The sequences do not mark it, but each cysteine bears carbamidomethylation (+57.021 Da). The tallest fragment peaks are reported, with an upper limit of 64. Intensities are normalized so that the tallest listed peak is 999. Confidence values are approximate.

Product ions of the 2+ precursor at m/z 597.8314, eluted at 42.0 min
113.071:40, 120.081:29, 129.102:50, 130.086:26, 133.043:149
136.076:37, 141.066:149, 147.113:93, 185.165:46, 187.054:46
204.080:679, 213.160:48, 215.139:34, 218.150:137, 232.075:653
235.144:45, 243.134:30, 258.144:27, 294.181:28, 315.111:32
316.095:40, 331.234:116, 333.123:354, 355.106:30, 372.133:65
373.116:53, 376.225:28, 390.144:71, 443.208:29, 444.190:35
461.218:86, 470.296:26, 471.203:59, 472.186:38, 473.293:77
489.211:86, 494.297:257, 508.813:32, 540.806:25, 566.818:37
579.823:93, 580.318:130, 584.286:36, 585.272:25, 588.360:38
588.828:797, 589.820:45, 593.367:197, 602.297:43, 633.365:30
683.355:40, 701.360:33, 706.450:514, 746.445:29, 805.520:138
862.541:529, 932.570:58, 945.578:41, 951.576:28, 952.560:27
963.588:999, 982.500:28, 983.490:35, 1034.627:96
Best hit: CATGVLVYLAK (0.99)
Molecular formula: C54H91N13O15S
Monoisotopic mass: 1193.6478 Da
Bond coverage: 10 of 10
Precursor neutral mass: 1193.648 Da
Order taken from the database: none
Explained peaks:
113.071:40 (none), 120.081:29 (none), 129.102:50 (y1-H2O), 130.086:26 (y1-NH3), 133.043:149 (a1)
136.076:37 (imm(Y)), 141.066:149 (none), 147.113:93 (y1), 185.165:46 (internal VL-CO), 187.054:46 (none)
204.080:679 (a2), 213.160:48 (internal VL), 215.139:34 (none), 218.150:137 (y2), 232.075:653 (b2)
235.144:45 (none), 243.134:30 (none), 258.144:27 (internal TGV), 294.181:28 (none), 315.111:32 (b3-H2O)
316.095:40 (none), 331.234:116 (y3), 333.123:354 (b3), 355.106:30 (none), 372.133:65 (b4-H2O)
373.116:53 (none), 376.225:28 (internal LVY), 390.144:71 (b4), 443.208:29 (none), 444.190:35 (none)
461.218:86 (a5), 470.296:26 (none), 471.203:59 (b5-H2O), 472.186:38 (none), 473.293:77 (y9-H2O^2)
489.211:86 (b5), 494.297:257 (y4), 508.813:32 (y10-H2O^2), 540.806:25 (none), 566.818:37 (none)
579.823:93 (none), 580.318:130 (none), 584.286:36 (b6-H2O), 585.272:25 (none), 588.360:38 (none)
588.828:797 (parent-H2O^2), 589.820:45 (none), 593.367:197 (y5), 602.297:43 (b6), 633.365:30 (none)
683.355:40 (b7-H2O), 701.360:33 (b7), 706.450:514 (y6), 746.445:29 (none), 805.520:138 (y7)
862.541:529 (y8), 932.570:58 (none), 945.578:41 (y9-H2O), 951.576:28 (none), 952.560:27 (none)
963.588:999 (y9), 982.500:28 (none), 983.490:35 (none), 1034.627:96 (y10)

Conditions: The sample: run type: standard. Fragmented using HCD. No biological sample was used; the peptides were synthesised.